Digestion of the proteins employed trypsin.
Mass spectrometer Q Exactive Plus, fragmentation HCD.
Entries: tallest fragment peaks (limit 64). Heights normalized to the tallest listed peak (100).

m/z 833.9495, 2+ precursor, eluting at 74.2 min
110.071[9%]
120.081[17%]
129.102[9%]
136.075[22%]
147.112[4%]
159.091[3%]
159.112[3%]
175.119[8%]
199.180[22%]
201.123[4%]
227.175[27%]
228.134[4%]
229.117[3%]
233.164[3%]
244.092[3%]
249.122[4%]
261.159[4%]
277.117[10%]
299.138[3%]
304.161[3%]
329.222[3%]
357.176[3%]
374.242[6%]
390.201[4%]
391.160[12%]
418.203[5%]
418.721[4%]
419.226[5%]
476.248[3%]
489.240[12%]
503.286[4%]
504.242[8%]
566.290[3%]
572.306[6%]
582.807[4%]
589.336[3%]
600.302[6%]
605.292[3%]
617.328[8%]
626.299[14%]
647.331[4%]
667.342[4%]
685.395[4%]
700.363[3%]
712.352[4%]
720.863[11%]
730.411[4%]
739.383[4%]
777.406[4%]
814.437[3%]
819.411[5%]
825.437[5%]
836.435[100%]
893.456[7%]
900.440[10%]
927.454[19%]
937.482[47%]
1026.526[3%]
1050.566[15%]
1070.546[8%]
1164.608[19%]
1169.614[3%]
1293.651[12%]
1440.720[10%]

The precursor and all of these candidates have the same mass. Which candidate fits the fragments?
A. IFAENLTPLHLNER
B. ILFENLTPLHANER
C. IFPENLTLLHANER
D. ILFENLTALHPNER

Candidate B, ILFENLTPLHANER. How many b and y ions match? 5 for A, 22 for B, 8 for C and 19 for D.

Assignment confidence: very high, 99%
Labelled peaks: y7 = 836.435; y8 = 937.482; b2 = 227.175; a2 = 199.180; y10 = 1164.608; Imm-F = 120.081; y9 = 1050.566; y5 = 626.299; y4 = 489.240; y11 = 1293.651; internal FEN = 391.160; y12(2+) = 720.863; internal FE = 277.117; y12 = 1440.720; Imm-H = 110.071; b5 = 617.328; internal LFEN = 504.242; y1 = 175.119; b3 = 374.242; b5-NH3 = 600.302; p-NH3(2+) = 825.437; y3 = 418.203; y7-NH3 = 819.411; b6 = 730.411; internal LFE = 390.201; internal FE-CO = 249.122; y12-NH3(2+) = 712.352; y13(2+) = 777.406; y11(2+) = 647.331; y10(2+) = 582.807; y6 = 739.383; y7(2+) = 418.721; b4 = 503.286; internal LF = 261.159; internal NL = 228.134; b7-NH3 = 814.437; internal ENL = 357.176; internal LF-CO = 233.164; y2 = 304.161; internal EN = 244.092; a5 = 589.336